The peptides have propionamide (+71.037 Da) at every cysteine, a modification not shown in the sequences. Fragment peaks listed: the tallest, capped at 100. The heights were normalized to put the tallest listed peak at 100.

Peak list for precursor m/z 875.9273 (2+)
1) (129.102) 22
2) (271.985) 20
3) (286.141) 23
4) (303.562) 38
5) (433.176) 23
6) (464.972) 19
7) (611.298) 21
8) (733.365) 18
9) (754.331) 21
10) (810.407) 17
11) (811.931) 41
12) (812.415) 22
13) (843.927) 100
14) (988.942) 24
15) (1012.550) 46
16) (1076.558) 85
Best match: ADVM[Oxidation]LEPFRPGVM[Oxidation]EK, 0.60; else something unlisted, 0.40
Peak assignments: y1-H2O 129.102, b3 286.141, b4 433.176, y12^2 733.365, b7-H2O 754.331, parent-CH4SO^2 843.927, y9 1076.558

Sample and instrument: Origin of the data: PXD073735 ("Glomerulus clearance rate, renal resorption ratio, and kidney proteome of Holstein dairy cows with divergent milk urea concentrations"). Species: Bos taurus. Experimental condition: strain: German Holstein; material: kidney cortex and medulla; medium: total mixed ration, 15% crude protein. Digestion of the proteins employed trypsin. Source instrument: Q Exactive HF.